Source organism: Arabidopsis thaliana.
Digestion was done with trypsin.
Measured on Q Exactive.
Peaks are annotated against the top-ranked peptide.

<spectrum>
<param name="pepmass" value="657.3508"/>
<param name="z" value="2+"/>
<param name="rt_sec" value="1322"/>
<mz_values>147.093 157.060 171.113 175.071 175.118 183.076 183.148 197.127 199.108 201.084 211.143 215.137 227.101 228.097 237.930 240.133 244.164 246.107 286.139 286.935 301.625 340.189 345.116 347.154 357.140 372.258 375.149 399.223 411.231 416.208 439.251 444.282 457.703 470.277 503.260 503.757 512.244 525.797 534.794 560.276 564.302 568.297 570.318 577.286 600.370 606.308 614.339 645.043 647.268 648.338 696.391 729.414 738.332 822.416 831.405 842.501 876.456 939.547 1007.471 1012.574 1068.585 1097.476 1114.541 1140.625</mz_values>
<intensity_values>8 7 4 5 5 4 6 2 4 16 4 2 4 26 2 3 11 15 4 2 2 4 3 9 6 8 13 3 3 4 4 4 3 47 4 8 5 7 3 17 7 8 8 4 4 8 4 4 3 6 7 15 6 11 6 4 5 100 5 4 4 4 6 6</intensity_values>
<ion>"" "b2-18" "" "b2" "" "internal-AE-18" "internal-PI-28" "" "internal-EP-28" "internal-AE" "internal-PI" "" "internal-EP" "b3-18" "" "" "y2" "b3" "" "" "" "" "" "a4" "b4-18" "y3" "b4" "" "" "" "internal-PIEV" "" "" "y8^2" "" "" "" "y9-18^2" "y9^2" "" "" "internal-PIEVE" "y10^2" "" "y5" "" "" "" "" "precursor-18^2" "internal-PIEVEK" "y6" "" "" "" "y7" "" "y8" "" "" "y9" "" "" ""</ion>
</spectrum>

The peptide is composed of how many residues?
It contains 12 residues.

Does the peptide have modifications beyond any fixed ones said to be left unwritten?
No modifications to list.

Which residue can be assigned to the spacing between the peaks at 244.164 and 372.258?
gap=128.094; residue=lysine (K); residue mass=128.095

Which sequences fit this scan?
#1 SSAEPIEVEKPK, almost certain, 99%

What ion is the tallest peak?
m/z 939.547 corresponds to y8, i.e. the last 8 residues (PIEVEKPK), charge 1+.